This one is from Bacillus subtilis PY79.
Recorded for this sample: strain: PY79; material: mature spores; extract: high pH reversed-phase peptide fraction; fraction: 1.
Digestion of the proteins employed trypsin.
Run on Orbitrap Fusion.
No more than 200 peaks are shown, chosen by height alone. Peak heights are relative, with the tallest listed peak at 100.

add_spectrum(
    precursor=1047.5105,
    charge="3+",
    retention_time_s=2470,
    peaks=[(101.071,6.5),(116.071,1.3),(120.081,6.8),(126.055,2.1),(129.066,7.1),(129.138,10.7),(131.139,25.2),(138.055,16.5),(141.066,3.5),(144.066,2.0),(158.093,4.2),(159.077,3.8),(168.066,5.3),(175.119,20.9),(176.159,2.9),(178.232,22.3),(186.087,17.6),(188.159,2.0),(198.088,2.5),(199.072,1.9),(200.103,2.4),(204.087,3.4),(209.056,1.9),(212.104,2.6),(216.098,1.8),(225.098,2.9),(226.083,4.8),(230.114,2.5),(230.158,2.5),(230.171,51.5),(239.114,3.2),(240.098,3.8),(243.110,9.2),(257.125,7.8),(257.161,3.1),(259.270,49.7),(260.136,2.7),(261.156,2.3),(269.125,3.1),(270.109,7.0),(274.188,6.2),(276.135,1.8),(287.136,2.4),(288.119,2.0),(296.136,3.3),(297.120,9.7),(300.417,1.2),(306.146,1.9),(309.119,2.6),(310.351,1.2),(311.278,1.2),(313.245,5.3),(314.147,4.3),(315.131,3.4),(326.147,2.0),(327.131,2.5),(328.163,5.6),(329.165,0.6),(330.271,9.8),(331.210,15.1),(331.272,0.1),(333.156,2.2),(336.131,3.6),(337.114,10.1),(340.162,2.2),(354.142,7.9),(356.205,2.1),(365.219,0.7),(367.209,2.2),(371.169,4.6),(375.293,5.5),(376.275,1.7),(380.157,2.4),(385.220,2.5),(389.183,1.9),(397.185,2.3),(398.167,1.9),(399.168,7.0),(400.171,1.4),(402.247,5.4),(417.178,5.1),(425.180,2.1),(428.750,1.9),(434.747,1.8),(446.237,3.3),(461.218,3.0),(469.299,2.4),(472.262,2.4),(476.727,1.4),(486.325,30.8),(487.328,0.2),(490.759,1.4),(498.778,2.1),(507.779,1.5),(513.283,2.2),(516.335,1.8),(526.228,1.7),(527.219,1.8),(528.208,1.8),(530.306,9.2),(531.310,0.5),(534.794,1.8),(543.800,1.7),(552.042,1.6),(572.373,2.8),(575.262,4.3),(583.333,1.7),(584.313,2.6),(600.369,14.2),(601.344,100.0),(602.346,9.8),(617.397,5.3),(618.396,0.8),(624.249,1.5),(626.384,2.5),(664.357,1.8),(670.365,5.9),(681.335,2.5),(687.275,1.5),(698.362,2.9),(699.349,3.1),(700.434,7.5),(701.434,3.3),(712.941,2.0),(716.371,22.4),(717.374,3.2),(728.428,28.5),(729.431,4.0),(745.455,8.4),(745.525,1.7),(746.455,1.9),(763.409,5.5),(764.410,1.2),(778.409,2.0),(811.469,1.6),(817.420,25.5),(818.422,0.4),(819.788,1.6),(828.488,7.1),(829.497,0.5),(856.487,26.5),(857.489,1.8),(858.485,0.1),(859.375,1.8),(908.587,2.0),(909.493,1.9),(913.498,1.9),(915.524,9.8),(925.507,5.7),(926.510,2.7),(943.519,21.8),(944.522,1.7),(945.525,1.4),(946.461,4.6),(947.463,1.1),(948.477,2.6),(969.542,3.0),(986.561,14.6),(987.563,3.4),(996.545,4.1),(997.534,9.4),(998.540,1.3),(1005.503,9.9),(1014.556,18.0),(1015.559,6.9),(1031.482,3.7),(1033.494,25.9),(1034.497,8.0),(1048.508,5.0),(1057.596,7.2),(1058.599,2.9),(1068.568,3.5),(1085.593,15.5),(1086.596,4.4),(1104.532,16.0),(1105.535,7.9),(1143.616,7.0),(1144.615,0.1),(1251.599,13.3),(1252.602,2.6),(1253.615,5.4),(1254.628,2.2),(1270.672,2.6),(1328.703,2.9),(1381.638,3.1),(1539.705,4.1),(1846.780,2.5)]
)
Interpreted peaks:
- 175.12: y1 +R
- 274.19: y2 +V
- 402.25: y3 +Q
- 530.31: y4 +Q
- 601.34: y5 +A
- 716.37: y6 +D
- 817.42: y7 +T
- 946.46: y8 +E
- 1033.49: y9 +S
- 1104.53: y10 +A
- 1251.60: y11 +F
- 486.33: b2 +K[+229.1629]Q
- 600.37: b3 +N
- 728.43: b4 +Q
- 856.49: b5 +Q
- 428.75: b5++
- 943.52: b6 +S
- 472.26: b6++
- 1014.56: b7 +A
- 507.78: b7++
- 1085.59: b8 +A
- 1270.67: b10 +GQ
- 664.36: b11++ +G
- 158.09: y1-NH3
- 257.16: y2-NH3
- 385.22: y3-NH3
- 513.28: y4-NH3
- 584.31: y5-NH3
- 698.36: y6-H2O
- 699.35: y6-NH3
- 469.30: b2-NH3
- 356.21: b4-NH3++
- 925.51: b6-H2O
- 996.55: b7-H2O
- 997.53: b7-NH3
- 498.78: b7-H2O++
- 1068.57: b8-NH3
- 330.27: a1
- 572.37: a3
- 700.43: a4
- 828.49: a5
- 915.52: a6
- 986.56: a7
- 1057.60: a8
- 129.07: internal-AG
- 141.07: internal-SA-H2O
- 159.08: internal-SA
- 186.09: internal-GQ
- 198.09: internal-QS-H2O
- 200.10: internal-AQ
- 212.10: internal-SAA-H2O
- 216.10: internal-QS
- 230.11: internal-SAA
- 243.11: internal-QN
- 257.13: internal-QQ
- 269.13: internal-QSA-H2O
- 270.11: internal-GTE-H2O
- 276.14: internal-QF
- 287.14: internal-QSA
- 288.12: internal-GTE
- 306.15: internal-FGT
- 314.15: internal-QGQ
- 315.13: internal-DAQ
- 328.16: internal-AQQ
- 333.16: internal-GQF
- 371.17: internal-QNQ
- 461.22: internal-QGQF
- 101.07: imm(Q)
- 120.08: imm(F)
- 230.17: whole tag
- 129.14: tag reporter
- 131.14: tag reporter
- 329.17: internal-AQQ isotope
- 331.27: a1 isotope
- 487.33: b2 isotope
- 531.31: y4 isotope
- 602.35: y5 isotope
- 701.43: a4 isotope
- 717.37: y6 isotope
- 729.43: b4 isotope
- 818.42: y7 isotope
- 829.50: a5 isotope
- 857.49: b5 isotope
- 926.51: b6-H2O isotope
- 944.52: b6 isotope
- 945.53: b6 2nd isotope
- 947.46: y8 isotope
- 987.56: a7 isotope
- 998.54: b7-NH3 isotope
- 1015.56: b7 isotope
- 1034.50: y9 isotope
- 1058.60: a8 isotope
- 1086.60: b8 isotope
- 1105.54: y10 isotope
- 1252.60: y11 isotope
Likeliest peptide: K[+229.1629]QNQQSAAGQGQFGTEFASETDAQQVR
ID confidence: 75%
Other candidates: [+229.1629]-KQNQQSAAGQGQFGTEFASETDAQQVR 20%
Source protein: Small, acid-soluble spore protein gamma-type (P84585)
Location: 42-68